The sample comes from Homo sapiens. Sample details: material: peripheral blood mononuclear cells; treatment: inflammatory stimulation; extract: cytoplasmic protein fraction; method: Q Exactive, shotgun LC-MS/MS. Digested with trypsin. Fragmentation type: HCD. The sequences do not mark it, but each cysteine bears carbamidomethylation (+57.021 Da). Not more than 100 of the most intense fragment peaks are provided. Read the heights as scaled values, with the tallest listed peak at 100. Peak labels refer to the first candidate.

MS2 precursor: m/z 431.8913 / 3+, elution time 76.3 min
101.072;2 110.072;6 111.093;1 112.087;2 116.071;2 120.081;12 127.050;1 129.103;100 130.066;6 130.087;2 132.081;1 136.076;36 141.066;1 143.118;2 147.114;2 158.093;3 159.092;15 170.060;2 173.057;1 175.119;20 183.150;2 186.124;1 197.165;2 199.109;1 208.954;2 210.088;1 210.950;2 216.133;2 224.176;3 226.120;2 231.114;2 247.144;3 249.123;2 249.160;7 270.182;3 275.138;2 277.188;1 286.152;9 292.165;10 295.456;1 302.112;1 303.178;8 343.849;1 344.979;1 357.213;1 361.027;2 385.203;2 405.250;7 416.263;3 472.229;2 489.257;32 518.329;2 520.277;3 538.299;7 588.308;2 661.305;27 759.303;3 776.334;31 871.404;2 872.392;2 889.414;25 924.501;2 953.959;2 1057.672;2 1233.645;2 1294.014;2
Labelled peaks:
| m/z | ion |
|---|---|
| 175.119 | y1+ |
| 303.178 | y2+ |
| 489.257 | y3+ |
| 661.305 | y5+ |
| 776.334 | y6+ |
| 889.414 | y7+ |
| 405.250 | b3+ |
| 518.329 | b4+ |
| 158.093 | y1-NH3+ |
| 286.152 | y2-NH3+ |
| 472.229 | y3-NH3+ |
| 759.303 | y6-NH3+ |
| 871.404 | y7-H2O+ |
| 872.392 | y7-NH3+ |
| 249.160 | a2+ |
| 173.057 | int. N[+0.9840]G |
| 292.165 | int. YK |
| 302.112 | int. DW |
| 357.213 | int. KIN[+0.9840] |
| 520.277 | int. YKIN[+0.9840] |
| 101.072 | imm. Q |
| 112.087 | imm. R-NH3 |
| 136.076 | imm. Y |
| 159.092 | imm. W |
ID: LYKIN[+0.9840]GDWQR - confident
Modified residues: deamidation on N5 | Monoisotopic mass: 1292.6513 Da | Precursor error: +0.6 ppm | Share of listed intensity explained: 56% | Order not fixed by the main ion series: L1-K3, G6-D7